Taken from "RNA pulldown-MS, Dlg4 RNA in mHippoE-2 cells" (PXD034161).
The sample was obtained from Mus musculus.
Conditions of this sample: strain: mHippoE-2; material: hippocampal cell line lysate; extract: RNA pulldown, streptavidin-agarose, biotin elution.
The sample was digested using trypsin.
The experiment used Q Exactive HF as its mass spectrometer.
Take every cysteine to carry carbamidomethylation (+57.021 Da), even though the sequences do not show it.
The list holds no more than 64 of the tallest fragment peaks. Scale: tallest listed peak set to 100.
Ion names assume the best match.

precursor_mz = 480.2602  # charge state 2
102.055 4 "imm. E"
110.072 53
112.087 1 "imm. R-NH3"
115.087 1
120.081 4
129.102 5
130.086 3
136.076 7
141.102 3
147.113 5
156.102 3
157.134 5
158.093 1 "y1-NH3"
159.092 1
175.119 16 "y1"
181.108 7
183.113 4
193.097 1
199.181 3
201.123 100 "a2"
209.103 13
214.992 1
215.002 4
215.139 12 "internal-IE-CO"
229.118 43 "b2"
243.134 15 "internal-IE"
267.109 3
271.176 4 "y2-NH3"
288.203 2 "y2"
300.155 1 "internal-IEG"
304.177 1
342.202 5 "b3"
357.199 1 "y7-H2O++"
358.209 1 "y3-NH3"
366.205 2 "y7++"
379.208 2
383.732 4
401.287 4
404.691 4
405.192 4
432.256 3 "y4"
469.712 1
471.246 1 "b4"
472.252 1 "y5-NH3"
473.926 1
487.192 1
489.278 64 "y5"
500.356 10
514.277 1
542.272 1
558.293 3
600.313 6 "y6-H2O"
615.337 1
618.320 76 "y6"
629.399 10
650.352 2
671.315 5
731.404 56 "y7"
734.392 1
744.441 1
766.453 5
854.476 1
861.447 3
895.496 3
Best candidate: DIIEGGSLR
Confidence: 99%
Chemical formula: C40H70N12O15 | Calculated mass: 958.5084 Da | Error: -2.6 ppm | Explained intensity: 68% | Cleavages seen: 6 of 8
Another precursor seems to contribute: HAIGYEHEVLLR (3+, m/z 479.59): 209.103 [b2] | 379.208 [b4] | 401.287 [y3] | 500.356 [y4] | 542.272 [b5] | 629.399 [y5] | 671.315 [b6] | 766.453 [y6] | 895.496 [y7]